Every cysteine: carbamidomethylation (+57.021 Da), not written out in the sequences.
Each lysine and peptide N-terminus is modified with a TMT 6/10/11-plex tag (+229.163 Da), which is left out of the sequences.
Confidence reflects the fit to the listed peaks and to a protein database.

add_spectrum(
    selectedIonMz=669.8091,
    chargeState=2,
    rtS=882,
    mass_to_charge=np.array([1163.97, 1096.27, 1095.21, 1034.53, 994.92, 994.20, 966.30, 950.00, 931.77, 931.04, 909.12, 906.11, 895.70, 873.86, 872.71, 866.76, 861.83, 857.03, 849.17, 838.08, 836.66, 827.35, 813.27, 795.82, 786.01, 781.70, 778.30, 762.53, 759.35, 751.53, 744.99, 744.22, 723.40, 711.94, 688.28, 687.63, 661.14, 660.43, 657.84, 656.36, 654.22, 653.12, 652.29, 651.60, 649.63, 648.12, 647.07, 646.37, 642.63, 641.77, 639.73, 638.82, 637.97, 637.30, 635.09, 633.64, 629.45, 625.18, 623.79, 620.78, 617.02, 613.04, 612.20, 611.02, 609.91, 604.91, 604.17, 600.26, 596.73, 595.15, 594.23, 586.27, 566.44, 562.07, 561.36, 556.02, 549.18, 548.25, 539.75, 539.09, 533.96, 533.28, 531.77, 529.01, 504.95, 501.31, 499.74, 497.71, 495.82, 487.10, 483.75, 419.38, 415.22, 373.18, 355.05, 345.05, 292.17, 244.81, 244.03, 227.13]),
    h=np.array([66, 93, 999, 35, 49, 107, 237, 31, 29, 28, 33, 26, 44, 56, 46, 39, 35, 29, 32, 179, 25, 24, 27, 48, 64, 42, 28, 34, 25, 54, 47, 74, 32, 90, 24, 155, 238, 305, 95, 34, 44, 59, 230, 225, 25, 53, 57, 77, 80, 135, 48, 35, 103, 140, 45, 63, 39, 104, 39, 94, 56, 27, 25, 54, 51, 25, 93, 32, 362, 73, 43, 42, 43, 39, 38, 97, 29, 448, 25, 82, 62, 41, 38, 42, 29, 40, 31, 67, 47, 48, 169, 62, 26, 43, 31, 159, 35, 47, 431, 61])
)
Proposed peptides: {"DPSGHDQEPQ": "firm"}
Chemical formula: C52[13C]4H84N15[15N]O22; Precursor error: -1.1 ppm; Share of listed intensity explained: 42%; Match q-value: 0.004; Precursor neutral mass: 1337.604 Da; Residues the ladder does not order: P2-S3, H5-D6
Ions assigned: y2 244.03; y9 994.20; b1 345.05; b3 529.01; b4 586.27; b6 838.08; b7 966.30; b7^2 483.75; b8 1095.21; b8^2 548.25; b9^2 596.73; parent-H2O^2 660.43; b8 M+1 1096.27

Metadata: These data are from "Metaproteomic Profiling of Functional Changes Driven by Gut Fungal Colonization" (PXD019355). Biological source: Mus musculus. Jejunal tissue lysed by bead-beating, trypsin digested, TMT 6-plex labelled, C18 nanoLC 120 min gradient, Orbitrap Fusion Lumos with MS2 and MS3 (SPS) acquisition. Sample details: material: jejunal tissue. Digestion was done with trypsin. Precursors were fragmented using CID; instrument: Orbitrap Fusion Lumos. Fragment tolerance: 0.5 m/z.